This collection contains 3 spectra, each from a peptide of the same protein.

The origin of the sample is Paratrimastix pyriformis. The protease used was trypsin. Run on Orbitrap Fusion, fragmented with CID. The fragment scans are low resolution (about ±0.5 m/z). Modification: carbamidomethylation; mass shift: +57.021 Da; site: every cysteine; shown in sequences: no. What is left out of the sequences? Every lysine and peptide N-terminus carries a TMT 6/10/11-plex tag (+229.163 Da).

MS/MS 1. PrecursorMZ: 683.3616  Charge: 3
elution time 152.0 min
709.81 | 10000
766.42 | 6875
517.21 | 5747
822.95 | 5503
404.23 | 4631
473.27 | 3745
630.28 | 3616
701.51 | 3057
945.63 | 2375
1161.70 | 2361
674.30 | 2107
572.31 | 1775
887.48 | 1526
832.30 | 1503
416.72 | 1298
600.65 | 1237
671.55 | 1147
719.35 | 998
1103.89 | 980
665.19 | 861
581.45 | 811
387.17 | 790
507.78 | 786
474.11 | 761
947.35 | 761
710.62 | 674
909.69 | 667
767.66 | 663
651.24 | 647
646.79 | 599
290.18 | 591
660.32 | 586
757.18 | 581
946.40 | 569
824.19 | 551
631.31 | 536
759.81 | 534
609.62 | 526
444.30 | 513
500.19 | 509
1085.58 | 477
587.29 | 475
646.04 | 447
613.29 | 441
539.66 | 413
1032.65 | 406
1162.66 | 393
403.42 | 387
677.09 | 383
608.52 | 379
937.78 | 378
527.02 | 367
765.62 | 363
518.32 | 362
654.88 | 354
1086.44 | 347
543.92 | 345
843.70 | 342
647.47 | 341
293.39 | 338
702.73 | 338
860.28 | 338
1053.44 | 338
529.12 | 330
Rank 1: TEMQLLSEWALLNDR - 0.99
Fragment matches:
290.18  y2
404.23  y3
517.21  y4
630.28  y5
701.51  y6
887.48  y7
444.30  y7 2+
719.35  b4
832.30  b5
416.72  b5 2+
945.63  b6
473.27  b6 2+
1032.65  b7
1161.70  b8
581.45  b8 2+
674.30  b9 2+
709.81  b10 2+
766.42  b11 2+
822.95  b12 2+
387.17  y3-NH3
572.31  b8-H2O 2+
665.19  y11 2+ or b9-H2O 2+
518.32  y4 M+1
631.31  y5 M+1
1162.66  b8 M+1

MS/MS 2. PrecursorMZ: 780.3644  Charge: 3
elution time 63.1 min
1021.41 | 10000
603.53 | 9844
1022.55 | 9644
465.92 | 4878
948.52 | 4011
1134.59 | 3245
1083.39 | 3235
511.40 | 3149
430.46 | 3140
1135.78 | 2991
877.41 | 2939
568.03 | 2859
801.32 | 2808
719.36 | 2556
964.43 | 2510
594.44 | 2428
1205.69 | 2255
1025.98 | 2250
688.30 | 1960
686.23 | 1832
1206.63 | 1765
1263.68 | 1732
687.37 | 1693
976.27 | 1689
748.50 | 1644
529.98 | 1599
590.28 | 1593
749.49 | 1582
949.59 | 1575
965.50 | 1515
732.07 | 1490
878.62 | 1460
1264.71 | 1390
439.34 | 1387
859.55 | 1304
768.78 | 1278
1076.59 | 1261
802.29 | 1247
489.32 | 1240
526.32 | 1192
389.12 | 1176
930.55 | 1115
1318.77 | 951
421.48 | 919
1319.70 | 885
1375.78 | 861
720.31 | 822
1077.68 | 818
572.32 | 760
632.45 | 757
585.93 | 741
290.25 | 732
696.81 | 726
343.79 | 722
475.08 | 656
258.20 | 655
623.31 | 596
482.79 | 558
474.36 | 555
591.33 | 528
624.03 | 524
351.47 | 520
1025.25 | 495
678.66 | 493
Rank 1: STATEGTAQEIGYDCHVDR - 0.99
Fragment matches:
290.25  y2
389.12  y3
526.32  y4
686.23  y5
343.79  y5 2+
801.32  y6
964.43  y7
482.79  y7 2+
1021.41  y8
511.40  y8 2+
1134.59  y9
568.03  y9 2+
1263.68  y10
632.45  y10 2+
732.07  y12 2+
489.32  b3
590.28  b4
719.36  b5
877.41  b7
439.34  b7 2+
948.52  b8
1076.59  b9
1205.69  b10
603.53  b10 2+
1318.77  b11
1375.78  b12
688.30  b12 2+
976.27  b16 2+
1083.39  b18 2+
623.31  y10-H2O 2+
572.32  b4-H2O
930.55  b8-H2O
529.98  b9-H2O 2+
594.44  b10-H2O 2+
591.33  b4 M+1
720.31  b5 M+1
802.29  y6 M+1
949.59  b8 M+1
965.50  y7 M+1
1077.68  b9 M+1
1206.63  b10 M+1
1264.71  y10 M+1
1319.70  b11 M+1

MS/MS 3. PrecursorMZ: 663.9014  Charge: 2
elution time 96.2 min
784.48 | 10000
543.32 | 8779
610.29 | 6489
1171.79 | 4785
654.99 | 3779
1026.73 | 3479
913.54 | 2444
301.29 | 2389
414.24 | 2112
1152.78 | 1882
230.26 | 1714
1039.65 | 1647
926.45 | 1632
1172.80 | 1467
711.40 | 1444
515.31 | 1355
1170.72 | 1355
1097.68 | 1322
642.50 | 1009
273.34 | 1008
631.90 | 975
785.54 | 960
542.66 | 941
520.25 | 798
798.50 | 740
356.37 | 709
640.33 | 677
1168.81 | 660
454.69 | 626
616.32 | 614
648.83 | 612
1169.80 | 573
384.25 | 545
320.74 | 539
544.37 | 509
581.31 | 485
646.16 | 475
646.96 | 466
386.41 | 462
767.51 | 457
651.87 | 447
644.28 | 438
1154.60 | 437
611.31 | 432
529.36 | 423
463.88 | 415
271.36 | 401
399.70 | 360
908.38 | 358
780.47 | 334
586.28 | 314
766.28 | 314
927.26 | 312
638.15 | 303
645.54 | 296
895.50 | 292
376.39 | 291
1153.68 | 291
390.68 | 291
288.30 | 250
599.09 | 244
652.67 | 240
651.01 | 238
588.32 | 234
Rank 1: ALEPASQLLR - 0.99
Fragment matches:
288.30  y2
529.36  y4
616.32  y5
784.48  y7
913.54  y8
1026.73  y9
301.29  b1
414.24  b2
543.32  b3
640.33  b4
711.40  b5
798.50  b6
926.45  b7
1039.65  b8
1152.78  b9
767.51  y7-NH3
895.50  y8-H2O
780.47  b6-H2O
273.34  a1
386.41  a2
515.31  a3
654.99  precursor-H2O 2+
544.37  b3 M+1
785.54  y7 M+1
927.26  b7 M+1
1153.68  b9 M+1

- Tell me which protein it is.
  Auxin transport protein BIG (PAPYR_8637, A0ABQ8UET3).